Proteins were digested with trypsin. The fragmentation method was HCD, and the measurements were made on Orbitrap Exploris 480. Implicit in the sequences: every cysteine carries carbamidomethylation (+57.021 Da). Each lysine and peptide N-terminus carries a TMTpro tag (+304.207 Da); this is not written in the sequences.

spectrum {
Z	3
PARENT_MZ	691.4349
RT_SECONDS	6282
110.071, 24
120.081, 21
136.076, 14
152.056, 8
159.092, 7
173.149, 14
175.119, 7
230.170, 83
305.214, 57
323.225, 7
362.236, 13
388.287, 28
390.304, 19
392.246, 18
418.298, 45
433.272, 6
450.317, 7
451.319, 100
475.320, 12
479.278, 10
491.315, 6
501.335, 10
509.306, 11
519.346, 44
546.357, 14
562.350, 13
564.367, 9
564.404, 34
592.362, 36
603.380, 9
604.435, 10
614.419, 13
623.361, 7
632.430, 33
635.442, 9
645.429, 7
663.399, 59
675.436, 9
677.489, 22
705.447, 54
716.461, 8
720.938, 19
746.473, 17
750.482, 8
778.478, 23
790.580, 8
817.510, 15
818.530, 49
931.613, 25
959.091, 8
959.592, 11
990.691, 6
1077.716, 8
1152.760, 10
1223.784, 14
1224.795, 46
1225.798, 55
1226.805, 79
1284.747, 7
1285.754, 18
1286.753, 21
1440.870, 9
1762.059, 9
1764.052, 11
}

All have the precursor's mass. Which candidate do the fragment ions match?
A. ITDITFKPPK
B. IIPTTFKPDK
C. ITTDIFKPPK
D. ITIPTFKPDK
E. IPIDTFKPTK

D. Looking at matched b and y ions, we get 6 for A, 4 for B, 6 for C, 8 for D and 2 for E.

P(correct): 0.98
Fragment assignments: 120.081: immonium F, 305.214: tag ion, 390.304: a1, 418.298: b1, 451.319: y1, 501.335: b2-H2O, 519.346: b2, 604.435: a3, 614.419: b3-H2O, 632.430: b3, 663.399: y3, 705.447: b7++, 720.938: y7++, 778.478: PTFK internal, 959.592: b6-H2O, 1440.870: y7